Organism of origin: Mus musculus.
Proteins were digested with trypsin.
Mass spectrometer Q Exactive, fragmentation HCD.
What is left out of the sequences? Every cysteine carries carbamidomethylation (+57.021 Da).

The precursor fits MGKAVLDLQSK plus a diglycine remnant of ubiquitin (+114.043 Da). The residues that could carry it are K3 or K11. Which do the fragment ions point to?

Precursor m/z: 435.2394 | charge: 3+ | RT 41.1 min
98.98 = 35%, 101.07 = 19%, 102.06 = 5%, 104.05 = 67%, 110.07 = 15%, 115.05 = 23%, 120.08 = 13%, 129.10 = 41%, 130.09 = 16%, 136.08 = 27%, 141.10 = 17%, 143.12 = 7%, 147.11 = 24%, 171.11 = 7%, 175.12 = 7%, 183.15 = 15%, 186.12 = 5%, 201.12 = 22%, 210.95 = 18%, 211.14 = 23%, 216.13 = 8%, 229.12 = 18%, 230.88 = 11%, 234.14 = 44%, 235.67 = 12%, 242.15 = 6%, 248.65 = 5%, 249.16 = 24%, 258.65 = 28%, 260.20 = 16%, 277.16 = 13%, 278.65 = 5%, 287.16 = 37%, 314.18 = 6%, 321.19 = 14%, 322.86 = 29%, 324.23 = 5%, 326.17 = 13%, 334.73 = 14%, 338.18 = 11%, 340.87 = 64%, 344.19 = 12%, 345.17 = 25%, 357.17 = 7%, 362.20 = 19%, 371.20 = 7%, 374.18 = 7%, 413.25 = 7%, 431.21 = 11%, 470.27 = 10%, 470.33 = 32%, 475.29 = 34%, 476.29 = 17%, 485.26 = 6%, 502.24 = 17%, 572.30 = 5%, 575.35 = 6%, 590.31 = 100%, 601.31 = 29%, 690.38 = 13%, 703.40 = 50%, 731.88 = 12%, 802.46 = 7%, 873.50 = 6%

The residue carrying it is K3: MGK(gg)AVLDLQSK. The assignment to K3 agrees with y2 at 234.14, y5 at 590.31 and y6 at 703.40, while the assignment to K11 does not.

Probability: 99%
Peaks accounted for:
  101.07 Q immonium
  104.05 M immonium
  129.10 y1-H2O
  130.09 y1-NH3
  147.11 y1
  216.13 y2-H2O
  234.14 y2
  344.19 y3-H2O
  345.17 y3-NH3
  357.17 int. DLQ
  362.20 y3
  371.20 int. GK(gg)A
  413.25 int. K(gg)AV
  431.21 b3
  470.27 int. GK(gg)AV
  475.29 y4
  502.24 b4
  572.30 y5-H2O
  590.31 y5
  601.31 b5
  703.40 y6
  802.46 y7
  873.50 y8